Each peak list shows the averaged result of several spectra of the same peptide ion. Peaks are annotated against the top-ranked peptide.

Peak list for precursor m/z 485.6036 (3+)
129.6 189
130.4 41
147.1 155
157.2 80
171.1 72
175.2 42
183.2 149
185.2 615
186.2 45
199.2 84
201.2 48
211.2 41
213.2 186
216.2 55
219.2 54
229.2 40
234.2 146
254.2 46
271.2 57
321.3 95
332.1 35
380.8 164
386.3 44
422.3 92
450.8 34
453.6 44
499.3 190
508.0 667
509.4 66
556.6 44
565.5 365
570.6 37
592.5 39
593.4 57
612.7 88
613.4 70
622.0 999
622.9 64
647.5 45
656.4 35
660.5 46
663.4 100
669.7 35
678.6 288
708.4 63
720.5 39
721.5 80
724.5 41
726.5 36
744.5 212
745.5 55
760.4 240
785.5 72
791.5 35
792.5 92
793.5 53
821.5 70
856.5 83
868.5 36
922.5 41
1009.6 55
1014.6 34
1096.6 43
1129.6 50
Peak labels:
147.1  y1+ +K
234.2  y2+ +S
321.3  y3+ +S
422.3  y4+ +T
647.5  y6+ +PQ
744.5  y7+ +P
450.8  y8++ +R
1014.6  y9+ +N
508.0  y9++
1129.6  y10+ +D
565.5  y10++
622.0  y11++ +L
678.6  y12++ +L
213.2  b2+ +VL
453.6  b8++
216.2  y2-H2O+
726.5  y7-H2O+
791.5  b7-NH3+
185.2  a2+
499.3  y9-NH3++ or y9-H2O++
745.5  y7+ iso1
ID: VLLDNRPPQTSSK 99%
Formula: C62H107N19O21

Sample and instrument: Source species: Zea mays. Fragmentation by HCD. Fragment m/z values are accurate only to about 0.5.